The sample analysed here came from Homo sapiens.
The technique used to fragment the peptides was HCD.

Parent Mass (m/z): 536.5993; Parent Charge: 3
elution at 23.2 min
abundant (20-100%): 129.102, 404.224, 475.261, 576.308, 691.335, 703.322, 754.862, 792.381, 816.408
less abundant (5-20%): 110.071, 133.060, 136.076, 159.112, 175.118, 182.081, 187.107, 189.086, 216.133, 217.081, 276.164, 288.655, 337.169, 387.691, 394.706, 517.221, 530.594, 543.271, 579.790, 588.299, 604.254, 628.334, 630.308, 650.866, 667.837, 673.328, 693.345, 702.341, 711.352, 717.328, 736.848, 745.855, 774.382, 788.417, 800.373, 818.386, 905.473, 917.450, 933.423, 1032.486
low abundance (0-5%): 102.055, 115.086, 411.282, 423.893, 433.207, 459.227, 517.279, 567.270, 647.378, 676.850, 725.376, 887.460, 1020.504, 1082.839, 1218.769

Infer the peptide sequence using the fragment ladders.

Precursor m/z 536.5993 at 3+ works out to 1606.776 Da neutral mass.

The y ions, taken from the C-terminus, build up from water plus a proton (19.018):
y1 175.118: +156.100 = R
y2 276.164: +101.046 = T
y3 404.224: +128.060 = Q
y4 475.261: +71.037 = A
y5 576.308: +101.047 = T
y6 691.335: +115.027 = D
y7 792.381: +101.046 = T
y8 905.473: +113.092 = L/I
y9 1020.504: +115.031 = D
Last y -> MH+ (whole peptide): 587.28 = a gap (residues unknown)

b ions: N-terminus first, starting mass one proton (1.007):
b2 187.107: +186.100 = a gap consistent with S + V
b? 588.299: +401.192 = a gap (residues unknown)
b? 703.322: +115.023 = D
b? 816.408: +113.086 = L/I
b? 917.450: +101.042 = T
b? 1032.486: +115.036 = D

What the steps support is <186.100><401.192>DLTDTAQTR; they leave the rest open. Read L as L or I.

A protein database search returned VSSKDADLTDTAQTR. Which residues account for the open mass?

186.100 = VS (calculated 186.100)
401.192 = SKDA (calculated 401.191)
Whole peptide: calculated 1606.780 Da, measured 1606.776.

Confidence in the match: 99%
Peak labels: 159.112: a2 | 175.118: y1 | 187.107: b2 | 189.086: int TD-28 | 216.133: int SK | 217.081: int TD | 276.164: y2 | 288.655: y5^2 | 337.169: y6-18^2 | 387.691: y7-18^2 | 404.224: y3 | 459.227: b9^2 | 475.261: y4 | 530.594: parent-18^3 | 567.270: b11^2 | 576.308: y5 | 588.299: b6 | 667.837: y12^2 | 673.328: y6-18 | 691.335: y6 | 702.341: y13-18^2 | 703.322: b7 | 711.352: y13^2 | 717.328: b14^2 | 745.855: y14-18^2 | 754.862: y14^2 | 774.382: y7-18 | 788.417: a8 | 792.381: y7 | 816.408: b8 | 887.460: y8-18 | 905.473: y8 | 917.450: b9 | 1020.504: y9 | 1032.486: b10